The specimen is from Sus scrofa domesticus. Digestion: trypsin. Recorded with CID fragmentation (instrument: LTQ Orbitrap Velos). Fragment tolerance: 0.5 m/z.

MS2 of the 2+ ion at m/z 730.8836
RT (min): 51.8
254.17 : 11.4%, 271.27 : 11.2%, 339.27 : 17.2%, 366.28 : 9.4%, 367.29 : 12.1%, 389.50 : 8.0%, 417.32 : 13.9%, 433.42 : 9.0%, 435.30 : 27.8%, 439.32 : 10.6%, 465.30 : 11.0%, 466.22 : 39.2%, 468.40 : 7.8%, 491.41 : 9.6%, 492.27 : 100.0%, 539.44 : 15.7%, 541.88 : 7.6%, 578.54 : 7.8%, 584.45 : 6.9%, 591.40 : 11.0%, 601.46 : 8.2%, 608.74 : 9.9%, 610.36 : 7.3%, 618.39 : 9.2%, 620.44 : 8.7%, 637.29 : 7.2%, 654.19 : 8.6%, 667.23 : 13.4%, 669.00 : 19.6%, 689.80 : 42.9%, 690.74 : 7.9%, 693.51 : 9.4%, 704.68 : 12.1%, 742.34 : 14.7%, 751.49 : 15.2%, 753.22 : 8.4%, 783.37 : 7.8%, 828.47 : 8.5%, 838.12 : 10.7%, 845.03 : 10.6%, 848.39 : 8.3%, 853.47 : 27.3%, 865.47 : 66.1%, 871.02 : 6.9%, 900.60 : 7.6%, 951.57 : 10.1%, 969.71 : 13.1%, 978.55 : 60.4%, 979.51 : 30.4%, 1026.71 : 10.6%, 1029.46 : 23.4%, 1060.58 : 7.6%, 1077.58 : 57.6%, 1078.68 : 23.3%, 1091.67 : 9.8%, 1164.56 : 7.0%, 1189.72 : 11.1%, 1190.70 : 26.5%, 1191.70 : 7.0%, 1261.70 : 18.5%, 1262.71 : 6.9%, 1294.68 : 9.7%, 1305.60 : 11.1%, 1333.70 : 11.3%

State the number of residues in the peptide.
The peptide is 13 residues long.

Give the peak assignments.
435.30 (y3), 492.27 (y4), 591.40 (y5), 751.49 (y6), 865.47 (y7), 433.42 (y7^2), 978.55 (y8), 1077.58 (y9), 539.44 (y9^2), 1190.70 (y10), 1261.70 (y11), 271.27 (b3), 969.71 (b9), 1026.71 (b10), 417.32 (y3-H2O), 848.39 (y7-NH3), 1060.58 (y9-NH3), 254.17 (b3-NH3), 366.28 (b4-H2O), 367.29 (b4-NH3), 465.30 (b5-H2O), 466.22 (b5-NH3), 578.54 (b6-H2O), 693.51 (b7-NH3), 853.47 (b8-NH3), 951.57 (b9-H2O), 979.51 (y8+i), 1078.68 (y9+i), 1191.70 (y10+i), 1262.71 (y11+i)

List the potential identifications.
QAAIVLNC[Carbamidomethyl]VGPYR
Probability: 90%